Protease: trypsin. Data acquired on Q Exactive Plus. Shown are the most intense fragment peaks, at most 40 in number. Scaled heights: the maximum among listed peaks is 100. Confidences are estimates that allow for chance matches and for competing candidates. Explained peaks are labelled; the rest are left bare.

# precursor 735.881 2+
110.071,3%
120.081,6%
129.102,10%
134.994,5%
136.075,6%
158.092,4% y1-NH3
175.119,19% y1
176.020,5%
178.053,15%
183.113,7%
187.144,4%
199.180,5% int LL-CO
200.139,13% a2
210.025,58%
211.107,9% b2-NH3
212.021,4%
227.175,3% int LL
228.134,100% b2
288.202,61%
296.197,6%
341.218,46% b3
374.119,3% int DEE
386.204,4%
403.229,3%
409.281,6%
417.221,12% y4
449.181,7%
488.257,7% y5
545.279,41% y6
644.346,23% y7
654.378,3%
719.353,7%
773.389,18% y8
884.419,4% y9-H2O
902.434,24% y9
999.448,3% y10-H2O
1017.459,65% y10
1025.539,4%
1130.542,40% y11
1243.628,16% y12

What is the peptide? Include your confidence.
#1 INLLDEEVGAGGQR: 0.99

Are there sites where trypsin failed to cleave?
Count: 0.

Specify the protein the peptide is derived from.
Protein argonaute 1 (AGO1, O04379), residues 269 to 282 (other genes whose proteins hold it: 2).

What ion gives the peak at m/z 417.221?
That peak, m/z 417.221, is y4: the last 4 residues (GGQR), charge 1+.